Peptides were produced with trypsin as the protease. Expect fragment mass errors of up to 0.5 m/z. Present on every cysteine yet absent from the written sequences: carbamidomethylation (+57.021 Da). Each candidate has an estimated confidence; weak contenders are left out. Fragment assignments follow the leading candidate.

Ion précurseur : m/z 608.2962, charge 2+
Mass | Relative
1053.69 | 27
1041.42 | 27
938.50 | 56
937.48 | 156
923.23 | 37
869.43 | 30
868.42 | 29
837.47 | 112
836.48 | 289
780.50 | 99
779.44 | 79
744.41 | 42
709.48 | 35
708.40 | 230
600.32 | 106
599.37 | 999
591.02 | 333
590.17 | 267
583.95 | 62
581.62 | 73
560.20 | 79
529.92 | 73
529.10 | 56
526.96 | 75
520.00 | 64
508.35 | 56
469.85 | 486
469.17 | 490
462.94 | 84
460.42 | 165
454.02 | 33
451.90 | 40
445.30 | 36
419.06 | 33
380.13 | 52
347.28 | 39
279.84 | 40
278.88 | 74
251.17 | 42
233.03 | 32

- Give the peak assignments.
  708.40: y7; 779.44: y8; 836.48: y9; 937.48: y10; 469.17: y10²⁺; 380.13: b3; 508.35: b5; 460.42: y10-H2O²⁺; 251.17: a2; 599.37: precursor-H2O²⁺; 709.48: y7 M+1; 837.47: y9 M+1; 938.50: y10 M+1

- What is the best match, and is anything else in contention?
  YDTGASTTGSKK (confidence 0.99)

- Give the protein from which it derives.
  Nuclear receptor corepressor 2 (NCOR2, Q9Y618), residues 1459 to 1470.

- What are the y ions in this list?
  y7, y8, y9 and y10.

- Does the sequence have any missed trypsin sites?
  1 left uncut: after K11.